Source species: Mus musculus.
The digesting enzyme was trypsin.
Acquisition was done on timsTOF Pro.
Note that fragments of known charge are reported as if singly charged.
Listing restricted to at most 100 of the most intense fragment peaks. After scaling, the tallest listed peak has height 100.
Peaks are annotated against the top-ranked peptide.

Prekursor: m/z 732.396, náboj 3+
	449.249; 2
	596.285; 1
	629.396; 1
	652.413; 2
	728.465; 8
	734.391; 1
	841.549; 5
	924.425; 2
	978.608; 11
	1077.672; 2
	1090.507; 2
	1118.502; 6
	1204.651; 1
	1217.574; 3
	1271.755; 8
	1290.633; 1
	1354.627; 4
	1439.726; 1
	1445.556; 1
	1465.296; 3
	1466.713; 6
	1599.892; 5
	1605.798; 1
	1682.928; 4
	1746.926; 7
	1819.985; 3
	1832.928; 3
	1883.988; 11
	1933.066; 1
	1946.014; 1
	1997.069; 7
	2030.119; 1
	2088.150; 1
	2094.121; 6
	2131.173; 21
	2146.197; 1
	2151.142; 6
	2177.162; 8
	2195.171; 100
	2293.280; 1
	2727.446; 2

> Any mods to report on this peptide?
Yes: oxidation on M5.

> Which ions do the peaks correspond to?
y5 629.396
y6 728.465
y7 841.549
y8 978.608
y9 1077.672
y11 1271.755
y15 1599.892
y16 1746.926
y17 1883.988
y18 1997.069
y19 2094.121
b4 449.249
b5 596.285
b9 924.425
b11 1118.502
b12 1217.574
b13 1354.627
y16-CH4SO 1682.928
y17-CH4SO 1819.985
y18-CH4SO 1933.066
y19-CH4SO 2030.119
b13-CH4SO 1290.633
a11 1090.507
p 2195.171

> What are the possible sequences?
1. TPLHM[+15.9949]AAADGHVHIVELLVR, 99%